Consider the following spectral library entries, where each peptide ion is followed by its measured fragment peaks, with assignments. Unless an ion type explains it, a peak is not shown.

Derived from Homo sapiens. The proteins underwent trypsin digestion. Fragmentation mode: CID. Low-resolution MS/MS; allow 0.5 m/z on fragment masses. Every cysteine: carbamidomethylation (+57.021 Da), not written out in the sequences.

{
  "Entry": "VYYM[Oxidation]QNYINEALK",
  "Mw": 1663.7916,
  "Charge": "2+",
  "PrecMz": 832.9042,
  "mz_array": [574.31, 687.42, 702.20, 815.46, 816.50, 850.53, 964.62, 965.58, 1075.56, 1092.53, 1093.55],
  "intensity_array": [22, 25, 100, 68, 20, 13, 15, 11, 12, 23, 14],
  "ann": ["y5", "y6", "y11++", "b6", "b6 13C", "y7", "y8", "y8 13C", "y9-NH3", "y9", "y9 13C"]
}
Certainty: high